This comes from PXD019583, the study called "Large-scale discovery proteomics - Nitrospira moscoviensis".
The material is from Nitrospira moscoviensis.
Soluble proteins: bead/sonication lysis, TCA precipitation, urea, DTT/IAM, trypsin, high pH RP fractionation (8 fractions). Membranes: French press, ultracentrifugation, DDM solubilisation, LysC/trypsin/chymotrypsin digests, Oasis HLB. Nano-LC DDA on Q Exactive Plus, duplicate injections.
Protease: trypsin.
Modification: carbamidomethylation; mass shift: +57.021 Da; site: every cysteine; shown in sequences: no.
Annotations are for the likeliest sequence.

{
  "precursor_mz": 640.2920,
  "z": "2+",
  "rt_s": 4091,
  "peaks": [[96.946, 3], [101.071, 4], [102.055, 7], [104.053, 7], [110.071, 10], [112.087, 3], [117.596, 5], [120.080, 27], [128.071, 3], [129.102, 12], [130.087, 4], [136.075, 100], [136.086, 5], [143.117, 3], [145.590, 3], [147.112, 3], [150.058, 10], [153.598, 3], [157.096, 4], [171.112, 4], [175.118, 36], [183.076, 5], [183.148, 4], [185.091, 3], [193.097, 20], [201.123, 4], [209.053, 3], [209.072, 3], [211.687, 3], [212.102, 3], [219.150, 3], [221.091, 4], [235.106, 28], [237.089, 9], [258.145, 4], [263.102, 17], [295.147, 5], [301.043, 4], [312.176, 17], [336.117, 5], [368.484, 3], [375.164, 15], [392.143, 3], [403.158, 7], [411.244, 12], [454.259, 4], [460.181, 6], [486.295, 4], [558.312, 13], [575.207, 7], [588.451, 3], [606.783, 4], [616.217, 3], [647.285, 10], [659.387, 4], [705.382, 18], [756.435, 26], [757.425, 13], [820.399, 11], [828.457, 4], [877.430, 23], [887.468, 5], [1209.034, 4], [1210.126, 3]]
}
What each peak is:
  175.118 y1 +R
  312.176 y2 +H
  411.244 y3 +V
  558.312 y4 +F
  705.382 y5 +F
  820.399 y6 +D
  877.430 y7 +G
  183.076 b2 +[-17.0265]-QA
  403.158 b4 +GY
  460.181 b5 +G
  575.207 b6 +D
  295.147 y2-NH3
  212.102 a3
  375.164 a4
  193.097 int GY-CO
  221.091 int GY
  235.106 int DF-CO
  263.102 int DF
  336.117 int YGD
  101.071 imm. Q
  110.071 imm. H
  112.087 imm. R-NH3
  120.080 imm. F
  136.075 imm. Y
Peptide candidates:
- [-17.0265]-QAGYGDFFVHR	99%
Elemental formula: C60H78N16O16
Precursor mass error: -6.8 ppm
Share of listed intensity explained: 66%
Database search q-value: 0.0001
Precursor neutral mass: 1278.569 Da
Order taken from the database: Q1-A2, G3-Y4